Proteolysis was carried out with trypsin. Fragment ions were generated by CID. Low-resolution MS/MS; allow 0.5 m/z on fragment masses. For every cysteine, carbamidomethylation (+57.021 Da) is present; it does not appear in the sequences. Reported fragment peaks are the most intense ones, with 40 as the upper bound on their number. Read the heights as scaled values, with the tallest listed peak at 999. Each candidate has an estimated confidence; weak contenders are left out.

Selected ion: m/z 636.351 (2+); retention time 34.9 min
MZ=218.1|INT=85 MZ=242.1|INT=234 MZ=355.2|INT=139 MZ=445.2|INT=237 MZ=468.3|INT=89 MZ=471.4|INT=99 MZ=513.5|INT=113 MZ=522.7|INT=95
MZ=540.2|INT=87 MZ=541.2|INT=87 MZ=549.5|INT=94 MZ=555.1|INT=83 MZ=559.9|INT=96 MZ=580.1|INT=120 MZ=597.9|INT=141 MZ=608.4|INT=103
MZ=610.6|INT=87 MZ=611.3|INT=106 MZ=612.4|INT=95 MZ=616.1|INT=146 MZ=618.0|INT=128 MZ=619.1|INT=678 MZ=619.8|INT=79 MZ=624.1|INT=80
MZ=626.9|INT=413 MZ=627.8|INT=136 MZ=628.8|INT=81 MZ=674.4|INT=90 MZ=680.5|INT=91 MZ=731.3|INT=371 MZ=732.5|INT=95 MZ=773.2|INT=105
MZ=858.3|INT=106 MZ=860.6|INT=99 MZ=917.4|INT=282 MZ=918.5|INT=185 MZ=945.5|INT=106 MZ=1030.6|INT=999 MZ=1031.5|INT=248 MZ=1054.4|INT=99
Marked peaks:
- 218.1: y(2)
- 445.2: y(4)
- 674.4: y(7)
- 731.3: y(8)
- 860.6: y(9)
- 917.4: y(10)
- 1030.6: y(11)
- 242.1: b(2)
- 355.2: b(3)
- 1054.4: b(11)
- 580.1: b(6)-H2O or y(12)++
- 626.9: p-H2O++
- 732.5: y(8) 13C
- 918.5: y(10) 13C
- 1031.5: y(11) 13C
Putative peptide: IQLGEGSAAQVAK
Confidence: 99%
PTMs: none
Formula: C54H94N16O19
Share of listed intensity explained: 54%
Backbone bonds with an ion: 7 of 12
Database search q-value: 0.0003
Order taken from the database: I1-Q2, S7-A9, Q10-V11, A12-K13